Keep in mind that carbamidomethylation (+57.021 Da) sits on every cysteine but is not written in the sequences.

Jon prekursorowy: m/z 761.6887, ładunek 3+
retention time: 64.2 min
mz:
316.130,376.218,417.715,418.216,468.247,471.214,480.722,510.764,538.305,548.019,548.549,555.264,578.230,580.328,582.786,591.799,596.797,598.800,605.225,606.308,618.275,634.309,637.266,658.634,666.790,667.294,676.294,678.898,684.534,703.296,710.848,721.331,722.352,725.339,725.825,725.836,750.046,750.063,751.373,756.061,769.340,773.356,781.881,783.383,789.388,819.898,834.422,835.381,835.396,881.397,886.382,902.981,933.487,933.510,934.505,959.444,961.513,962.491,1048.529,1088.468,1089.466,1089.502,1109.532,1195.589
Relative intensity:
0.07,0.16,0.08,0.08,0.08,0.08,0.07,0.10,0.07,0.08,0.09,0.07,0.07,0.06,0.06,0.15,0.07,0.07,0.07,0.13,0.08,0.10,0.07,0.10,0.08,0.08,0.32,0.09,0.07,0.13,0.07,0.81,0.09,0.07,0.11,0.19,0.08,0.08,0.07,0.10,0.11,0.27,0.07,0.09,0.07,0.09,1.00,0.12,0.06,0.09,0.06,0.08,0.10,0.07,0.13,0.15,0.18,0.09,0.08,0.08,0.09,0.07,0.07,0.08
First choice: YHFPDIWEFDVLSEETQK
Conf.: very strong, 99%
Also possible: n/a
Mods: none
Formula: C107H147N23O33
Theoretical neutral mass: 2282.0532 Da
Mass error: -3.9 ppm
Backbone bonds with an ion: 9 of 17
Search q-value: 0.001
Source protein: Uncharacterized protein (NEF87_000728, A0ABY6HLQ2)
Protein positions: 197-214
Organism: Candidatus Lokiarchaeum
Order not shown by the fragments: Y1-I6, T16-K18
Peak assignments: 376.218 [y3] | 634.309 [y5] | 721.331 [y6] | 834.422 [y7] | 417.715 [y7^2+] | 933.487 [y8] | 1048.529 [y9] | 1195.589 [y10] | 773.356 [b6] | 959.444 [b7] | 1088.468 [b8] | 618.275 [b9^2+] | 725.339 [b11^2+] | 781.881 [b12^2+] | 471.214 [b7-18^2+] | 666.790 [b10-18^2+] | 316.130 [int. WE] | 418.216 [y7^2+ M+1] | 667.294 [b10-18^2+ M+1] | 1089.466 [b8 M+1]

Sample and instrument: Species: Candidatus Lokiarchaeum ossiferum. Recorded for this sample: material: formaldehyde-crosslinked cell lysate; treatment: anti-Lokiactin antibody pull-down; extract: immunoprecipitation, on-bead digest. Proteins were cut into peptides with trypsin. For these measurements the instrument was timsTOF HT.